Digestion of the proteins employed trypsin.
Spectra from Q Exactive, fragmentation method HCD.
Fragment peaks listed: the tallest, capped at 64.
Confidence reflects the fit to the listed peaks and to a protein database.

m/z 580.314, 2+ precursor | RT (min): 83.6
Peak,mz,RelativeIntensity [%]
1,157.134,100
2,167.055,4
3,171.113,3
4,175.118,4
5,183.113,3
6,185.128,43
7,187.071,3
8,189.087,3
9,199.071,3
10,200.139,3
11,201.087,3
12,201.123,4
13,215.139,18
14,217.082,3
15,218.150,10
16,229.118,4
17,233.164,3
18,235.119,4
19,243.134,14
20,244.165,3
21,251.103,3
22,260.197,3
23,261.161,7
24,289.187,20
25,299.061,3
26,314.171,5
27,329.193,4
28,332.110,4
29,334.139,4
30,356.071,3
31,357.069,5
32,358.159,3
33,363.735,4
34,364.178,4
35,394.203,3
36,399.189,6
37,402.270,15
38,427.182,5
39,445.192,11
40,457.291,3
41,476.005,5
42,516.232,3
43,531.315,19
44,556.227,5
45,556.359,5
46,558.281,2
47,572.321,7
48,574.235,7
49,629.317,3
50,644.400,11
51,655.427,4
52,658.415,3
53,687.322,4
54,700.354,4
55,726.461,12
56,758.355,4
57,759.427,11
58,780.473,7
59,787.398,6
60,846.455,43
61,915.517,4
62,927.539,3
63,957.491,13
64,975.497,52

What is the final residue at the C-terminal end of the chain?
K = lysine.

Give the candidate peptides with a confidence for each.
* ALESDIEIAAK (firm)

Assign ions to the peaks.
a2 at 157.134, y9 at 975.497, y8 at 846.455, b2 at 185.128, y3 at 289.187, y5 at 531.315, internal LE-28 at 215.139, y4 at 402.270, internal LE at 243.134, y9-18 at 957.491, y7 at 759.427, y6 at 644.400, internal LESD at 445.192, y2 at 218.150, b3 at 314.171, internal ESD at 332.110, b7 at 758.355, y2-17 at 201.123, internal DI at 229.118, b6 at 629.317, internal ES-28 at 189.087, b5 at 516.232, internal ES-18 at 199.071, y2-18 at 200.139, internal DIE at 358.159, internal ES at 217.082

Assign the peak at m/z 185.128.
mz=185.128; ion=b2; description=the first 2 residues (AL), charge 1+